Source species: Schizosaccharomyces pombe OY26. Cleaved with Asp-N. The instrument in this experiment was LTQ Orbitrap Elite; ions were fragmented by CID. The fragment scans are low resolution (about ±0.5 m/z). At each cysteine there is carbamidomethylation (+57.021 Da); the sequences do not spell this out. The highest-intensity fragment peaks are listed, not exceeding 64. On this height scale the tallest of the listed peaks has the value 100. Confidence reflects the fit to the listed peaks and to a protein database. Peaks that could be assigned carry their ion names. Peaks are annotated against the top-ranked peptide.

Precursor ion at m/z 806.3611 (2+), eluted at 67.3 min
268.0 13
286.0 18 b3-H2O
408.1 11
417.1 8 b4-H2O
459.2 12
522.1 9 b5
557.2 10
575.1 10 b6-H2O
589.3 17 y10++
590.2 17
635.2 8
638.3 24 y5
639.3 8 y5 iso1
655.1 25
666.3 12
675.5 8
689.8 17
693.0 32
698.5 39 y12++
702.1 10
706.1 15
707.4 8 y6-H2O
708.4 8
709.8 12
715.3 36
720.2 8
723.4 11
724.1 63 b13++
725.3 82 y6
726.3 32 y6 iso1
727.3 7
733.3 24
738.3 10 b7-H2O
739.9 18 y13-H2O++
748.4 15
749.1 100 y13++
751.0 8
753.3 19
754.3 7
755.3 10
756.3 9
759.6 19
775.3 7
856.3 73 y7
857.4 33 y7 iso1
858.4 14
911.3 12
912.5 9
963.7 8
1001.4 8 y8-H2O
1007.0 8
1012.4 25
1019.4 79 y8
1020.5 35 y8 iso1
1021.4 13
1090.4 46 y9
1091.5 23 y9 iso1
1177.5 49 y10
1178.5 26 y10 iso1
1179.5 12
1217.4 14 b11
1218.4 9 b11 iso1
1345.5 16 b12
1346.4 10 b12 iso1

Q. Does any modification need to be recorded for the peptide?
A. No, none to report.

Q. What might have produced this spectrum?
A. DTSMSAYMSSRKTF
Est. probability: 99%

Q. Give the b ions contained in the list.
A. b5, b11, b12 and b13.

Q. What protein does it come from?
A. Heat shock protein 90 homolog (swo1, P41887), residues 596 to 609.

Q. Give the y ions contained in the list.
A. y5, y6, y7, y8, y9, y10, y12 and y13.

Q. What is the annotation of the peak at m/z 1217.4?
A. mz=1217.4; ion=b11; description=the first 11 residues (DTSMSAYMSSR), charge 1+